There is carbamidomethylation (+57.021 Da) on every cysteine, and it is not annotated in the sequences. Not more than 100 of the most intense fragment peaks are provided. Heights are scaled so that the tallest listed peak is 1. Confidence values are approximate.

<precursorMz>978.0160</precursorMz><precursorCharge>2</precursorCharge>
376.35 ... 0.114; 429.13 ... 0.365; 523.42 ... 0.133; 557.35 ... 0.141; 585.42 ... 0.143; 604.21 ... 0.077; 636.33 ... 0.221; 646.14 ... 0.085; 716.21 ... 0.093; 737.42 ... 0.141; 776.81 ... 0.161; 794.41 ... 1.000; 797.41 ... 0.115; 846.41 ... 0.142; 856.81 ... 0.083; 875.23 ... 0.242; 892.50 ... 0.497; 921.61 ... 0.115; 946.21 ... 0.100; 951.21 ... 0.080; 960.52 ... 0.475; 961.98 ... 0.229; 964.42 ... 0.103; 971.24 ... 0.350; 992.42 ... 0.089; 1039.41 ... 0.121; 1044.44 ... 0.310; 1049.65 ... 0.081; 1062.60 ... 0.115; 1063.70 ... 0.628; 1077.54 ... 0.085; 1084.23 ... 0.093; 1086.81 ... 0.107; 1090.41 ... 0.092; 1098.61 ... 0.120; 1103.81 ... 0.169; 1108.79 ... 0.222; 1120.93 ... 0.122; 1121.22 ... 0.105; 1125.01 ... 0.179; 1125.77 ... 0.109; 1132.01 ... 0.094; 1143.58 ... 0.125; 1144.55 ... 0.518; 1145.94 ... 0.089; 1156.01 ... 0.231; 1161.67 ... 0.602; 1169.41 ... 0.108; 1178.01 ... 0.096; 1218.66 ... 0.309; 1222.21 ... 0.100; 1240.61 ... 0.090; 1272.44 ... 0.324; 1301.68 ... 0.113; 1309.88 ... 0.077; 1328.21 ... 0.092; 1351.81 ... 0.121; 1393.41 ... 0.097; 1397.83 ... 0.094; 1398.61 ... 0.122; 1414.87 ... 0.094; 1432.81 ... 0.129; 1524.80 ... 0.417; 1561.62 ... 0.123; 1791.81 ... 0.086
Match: QMDVGDFVGLVGTLFQTK
Confidence: strong, 90%
Formula: C88H139N21O27S; Bond coverage: 8 of 17; From protein: Lysine--tRNA ligase (lysS, S7TF40)
Fragment matches: 376.35 = y3; 523.42 = y4; 636.33 = y5; 646.14 = b6; 737.42 = y6; 794.41 = y7; 892.50 = b8; 1044.44 = b10-H2O; 1062.60 = b10; 1063.70 = y10; 1143.58 = b11-H2O; 1144.55 = b11-NH3; 1161.67 = b11; 1218.66 = b12; 1301.68 = b13-H2O; 1309.88 = y12; 1414.87 = b14-H2O; 1432.81 = b14; 1791.81 = b17-NH3

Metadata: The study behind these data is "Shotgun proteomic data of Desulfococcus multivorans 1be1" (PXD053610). Sample origin: Desulfococcus multivorans DSM 2059. Experimental condition: strain: 1be1 (DSM 2059); material: cells; extract: whole-cell lysate, tryptic digest (soluble proteins, shotgun). Digestion protease: trypsin. Which instrument? Bruker Daltonics amaZon series. Expect fragment mass errors of up to 0.5 m/z.